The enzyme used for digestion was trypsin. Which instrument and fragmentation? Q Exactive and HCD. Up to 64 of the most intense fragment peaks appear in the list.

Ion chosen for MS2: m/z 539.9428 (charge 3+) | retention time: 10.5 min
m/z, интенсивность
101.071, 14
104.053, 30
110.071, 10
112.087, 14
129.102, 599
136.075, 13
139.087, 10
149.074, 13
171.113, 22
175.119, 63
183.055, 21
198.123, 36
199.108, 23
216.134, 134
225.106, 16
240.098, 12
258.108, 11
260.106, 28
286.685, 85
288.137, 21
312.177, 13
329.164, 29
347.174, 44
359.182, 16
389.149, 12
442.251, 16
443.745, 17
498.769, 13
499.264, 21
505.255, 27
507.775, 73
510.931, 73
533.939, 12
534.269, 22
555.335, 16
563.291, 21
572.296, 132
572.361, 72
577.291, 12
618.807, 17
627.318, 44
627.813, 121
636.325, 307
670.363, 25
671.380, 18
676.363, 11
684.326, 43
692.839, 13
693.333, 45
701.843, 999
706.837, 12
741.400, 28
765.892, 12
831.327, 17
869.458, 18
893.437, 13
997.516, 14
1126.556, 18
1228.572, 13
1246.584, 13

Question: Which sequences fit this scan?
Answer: SKMQEQQADLQRR, high

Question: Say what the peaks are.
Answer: 175.119 (y1), 572.361 (y4), 286.685 (y4 2+), 443.745 (y7 2+), 507.775 (y8 2+), 572.296 (y9 2+), 636.325 (y10 2+), 701.843 (y11 2+), 765.892 (y12 2+), 510.931 (y12 3+), 216.134 (b2), 347.174 (b3), 442.251 (y3-NH3), 555.335 (y4-NH3), 670.363 (y5-NH3), 741.400 (y6-NH3), 869.458 (y7-NH3), 997.516 (y8-NH3), 498.769 (y8-H2O 2+), 499.264 (y8-NH3 2+), 1126.556 (y9-NH3), 563.291 (y9-H2O 2+), 627.318 (y10-H2O 2+), 627.813 (y10-NH3 2+), 692.839 (y11-H2O 2+), 693.333 (y11-NH3 2+), 198.123 (b2-H2O), 199.108 (b2-NH3), 329.164 (b3-H2O), 533.939 (prec-H2O 3+), 534.269 (prec-NH3 3+), 240.098 (int. QE-H2O), 258.108 (int. QE), 260.106 (int. MQ), 389.149 (int. MQE), 101.071 (immonium Q), 104.053 (immonium M), 112.087 (immonium R-NH3)